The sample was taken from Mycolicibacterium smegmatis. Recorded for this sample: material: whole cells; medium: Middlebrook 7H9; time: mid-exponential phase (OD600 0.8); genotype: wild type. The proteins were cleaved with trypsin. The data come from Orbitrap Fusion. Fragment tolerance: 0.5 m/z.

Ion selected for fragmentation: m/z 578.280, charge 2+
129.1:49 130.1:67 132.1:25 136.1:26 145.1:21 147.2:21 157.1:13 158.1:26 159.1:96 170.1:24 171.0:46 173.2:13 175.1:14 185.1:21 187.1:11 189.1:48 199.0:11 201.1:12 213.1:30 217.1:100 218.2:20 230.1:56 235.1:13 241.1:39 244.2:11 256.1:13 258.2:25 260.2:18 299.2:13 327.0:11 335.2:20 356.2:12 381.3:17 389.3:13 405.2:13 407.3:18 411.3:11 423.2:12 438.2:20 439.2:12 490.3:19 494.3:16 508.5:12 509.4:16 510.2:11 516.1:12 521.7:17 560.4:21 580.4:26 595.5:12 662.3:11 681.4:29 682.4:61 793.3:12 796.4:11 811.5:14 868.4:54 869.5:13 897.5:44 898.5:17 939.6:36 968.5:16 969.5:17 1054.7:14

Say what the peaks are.
y1+ +K = 147.2, y2+ +I = 260.2, y3+ +F = 407.3, y4+ +S = 494.3, y5+ +T = 595.5, y6+ +S = 682.4, y7+ +E = 811.5, y8+ +G = 868.4, y9+ +A = 939.6, b2+ +TD = 217.1, b7+ = 662.3, y1-H2O+ = 129.1, y1-NH3+ = 130.1, y3-H2O+ = 389.3, b2-H2O+ = 199.0, a2+ = 189.1, y8+ iso1 = 869.5

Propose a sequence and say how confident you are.
TDAGESTSFIK
Confidence: near certain, 99%
Close rivals: none close

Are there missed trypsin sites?
Zero missed sites.

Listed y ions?
y1, y2, y3, y4, y5, y6, y7, y8 and y9.

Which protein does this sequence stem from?
Histidine kinase/HSP90-like ATPase domain-containing protein (MSMEI_5969, I7GA44), residues 2 to 12.